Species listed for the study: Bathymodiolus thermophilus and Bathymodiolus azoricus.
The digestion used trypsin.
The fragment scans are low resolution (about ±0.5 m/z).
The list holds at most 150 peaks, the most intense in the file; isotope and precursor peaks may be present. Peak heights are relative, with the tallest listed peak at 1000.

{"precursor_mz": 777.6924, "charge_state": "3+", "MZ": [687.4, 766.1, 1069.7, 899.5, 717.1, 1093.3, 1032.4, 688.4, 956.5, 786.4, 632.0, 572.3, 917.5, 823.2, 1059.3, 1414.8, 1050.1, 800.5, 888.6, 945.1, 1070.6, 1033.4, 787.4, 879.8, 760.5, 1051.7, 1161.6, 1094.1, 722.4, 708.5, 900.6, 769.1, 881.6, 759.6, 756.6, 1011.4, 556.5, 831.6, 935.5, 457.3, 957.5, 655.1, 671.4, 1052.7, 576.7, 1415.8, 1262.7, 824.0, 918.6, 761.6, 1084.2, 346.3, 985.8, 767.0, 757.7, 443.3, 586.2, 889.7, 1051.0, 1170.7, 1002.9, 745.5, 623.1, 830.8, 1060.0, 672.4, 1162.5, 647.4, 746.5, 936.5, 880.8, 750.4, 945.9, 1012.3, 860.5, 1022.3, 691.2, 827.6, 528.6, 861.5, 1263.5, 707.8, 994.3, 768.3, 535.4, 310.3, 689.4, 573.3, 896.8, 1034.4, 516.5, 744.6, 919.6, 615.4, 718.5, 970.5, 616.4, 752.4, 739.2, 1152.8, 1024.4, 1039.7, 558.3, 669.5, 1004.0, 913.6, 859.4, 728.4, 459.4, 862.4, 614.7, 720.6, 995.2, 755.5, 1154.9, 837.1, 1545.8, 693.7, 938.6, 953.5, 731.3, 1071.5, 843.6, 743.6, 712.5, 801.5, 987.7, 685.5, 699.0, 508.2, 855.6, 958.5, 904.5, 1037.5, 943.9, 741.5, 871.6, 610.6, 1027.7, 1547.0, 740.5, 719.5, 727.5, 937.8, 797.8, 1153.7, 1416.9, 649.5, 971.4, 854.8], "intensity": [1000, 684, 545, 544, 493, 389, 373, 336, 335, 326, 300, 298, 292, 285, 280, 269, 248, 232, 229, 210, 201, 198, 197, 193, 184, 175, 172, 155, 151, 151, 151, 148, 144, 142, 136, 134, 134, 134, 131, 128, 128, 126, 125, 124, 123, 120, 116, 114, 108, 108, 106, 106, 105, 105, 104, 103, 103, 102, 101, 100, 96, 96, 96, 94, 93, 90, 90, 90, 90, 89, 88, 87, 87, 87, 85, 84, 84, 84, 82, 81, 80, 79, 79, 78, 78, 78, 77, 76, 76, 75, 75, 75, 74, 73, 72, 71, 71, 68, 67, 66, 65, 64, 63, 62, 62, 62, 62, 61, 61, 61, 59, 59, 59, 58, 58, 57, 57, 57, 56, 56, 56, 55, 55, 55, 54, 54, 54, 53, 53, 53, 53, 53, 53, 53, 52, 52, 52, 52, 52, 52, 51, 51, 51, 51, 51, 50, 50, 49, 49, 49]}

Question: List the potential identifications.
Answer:
1. LTEVLDEVGLTEDMVDDM(ox)YK (0.99)

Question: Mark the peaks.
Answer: y2+ = 310.3; b4+ = 443.3; y3+ = 457.3; b10++ = 535.4; b5+ = 556.5; y4+ = 572.3; y4+ isotope = 573.3; b11++ = 586.2; y10++ = 632.0; b6+ = 671.4; y5+ = 687.4; y12++ = 717.1; y13++ = 766.1; y6+ = 786.4; y6+ isotope = 787.4; b7+ = 800.5; b7+ isotope = 801.5; b15++ = 823.2; y15++ = 888.6; b8+ = 899.5; b8+ isotope = 900.6; y7+ = 917.5; y7+ isotope = 918.6; y16++ = 945.1; b9+ = 956.5; b9+ isotope = 957.5; y8+ = 1032.4; y8+ isotope = 1033.4; b10-H2O+ = 1051.7; b10-H2O+ isotope = 1052.7; y18++ = 1059.3; b10+ = 1069.7; b10+ isotope = 1070.6; b19-H2O++ = 1084.2; b19++ = 1093.3; y9+ = 1161.6; y9+ isotope = 1162.5; b11+ = 1170.7; b13+ = 1414.8; b13+ isotope = 1415.8; b14+ = 1545.8; b14+ isotope = 1547.0

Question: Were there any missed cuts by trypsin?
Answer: No missed cleavages.